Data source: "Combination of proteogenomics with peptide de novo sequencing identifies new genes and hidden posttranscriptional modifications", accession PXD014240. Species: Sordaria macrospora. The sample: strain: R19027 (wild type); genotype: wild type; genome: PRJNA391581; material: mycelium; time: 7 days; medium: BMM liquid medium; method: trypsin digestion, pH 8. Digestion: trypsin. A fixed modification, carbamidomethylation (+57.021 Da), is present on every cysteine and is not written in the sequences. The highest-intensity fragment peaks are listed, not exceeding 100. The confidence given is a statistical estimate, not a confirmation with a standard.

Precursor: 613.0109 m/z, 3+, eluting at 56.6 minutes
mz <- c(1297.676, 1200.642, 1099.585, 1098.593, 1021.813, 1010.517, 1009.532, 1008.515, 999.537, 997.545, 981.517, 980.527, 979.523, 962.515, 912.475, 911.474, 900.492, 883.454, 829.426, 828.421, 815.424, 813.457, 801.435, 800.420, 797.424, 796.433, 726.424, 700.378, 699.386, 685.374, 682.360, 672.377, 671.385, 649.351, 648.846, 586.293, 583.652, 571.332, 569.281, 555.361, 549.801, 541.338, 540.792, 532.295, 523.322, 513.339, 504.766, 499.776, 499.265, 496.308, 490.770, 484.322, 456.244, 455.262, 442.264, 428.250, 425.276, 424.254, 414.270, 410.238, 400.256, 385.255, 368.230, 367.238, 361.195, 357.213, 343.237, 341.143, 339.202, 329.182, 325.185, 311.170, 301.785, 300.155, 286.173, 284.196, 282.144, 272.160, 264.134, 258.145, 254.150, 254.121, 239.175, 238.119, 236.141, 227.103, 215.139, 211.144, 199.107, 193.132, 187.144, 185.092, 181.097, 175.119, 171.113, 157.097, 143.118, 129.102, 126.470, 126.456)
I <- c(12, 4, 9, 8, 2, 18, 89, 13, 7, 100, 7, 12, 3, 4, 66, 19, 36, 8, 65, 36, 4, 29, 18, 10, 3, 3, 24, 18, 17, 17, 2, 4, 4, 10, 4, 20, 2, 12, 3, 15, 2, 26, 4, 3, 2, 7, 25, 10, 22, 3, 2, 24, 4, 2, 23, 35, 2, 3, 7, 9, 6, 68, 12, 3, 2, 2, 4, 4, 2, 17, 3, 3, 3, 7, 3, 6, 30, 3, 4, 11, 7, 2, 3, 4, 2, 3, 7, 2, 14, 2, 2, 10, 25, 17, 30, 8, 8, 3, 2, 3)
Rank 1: VAITGVPTTPSSNGAVPLR
Conf.: confident, 99%
Modifications: none
Molecular formula: C80H137N23O26
Mass error: +0.2 ppm
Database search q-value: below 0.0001
Protein match: tyrosinase (SMACR_01459, A0A8S8ZTB1)
Protein positions: 80-98
Species: Sordaria macrospora
Fragment matches: 143.118 [a2]; 171.113 [b2]; 175.119 [y1]; 193.132 [y3^2+]; 254.150 [internal GVP]; 258.145 [internal TGV]; 272.160 [internal ITG]; 282.144 [internal PTT-H2O]; 284.196 [b3]; 300.155 [internal PTT]; 325.185 [internal GAVP]; 367.238 [b4-H2O]; 368.230 [y3-NH3]; 385.255 [y3]; 414.270 [a5]; 424.254 [b5-H2O]; 442.264 [b5]; 484.322 [y4]; 490.770 [y10-NH3^2+]; 513.339 [a6]; 523.322 [b6-H2O]; 540.792 [y11-H2O^2+]; 541.338 [b6]; 549.801 [y11^2+]; 555.361 [y5]; 648.846 [y13^2+]; 726.424 [y7]; 796.433 [y8-NH3]; 813.457 [y8]; 883.454 [y9-NH3]; 900.492 [y9]; 979.523 [y10-H2O]; 980.527 [y10-NH3]; 997.545 [y10]; 1098.593 [y11]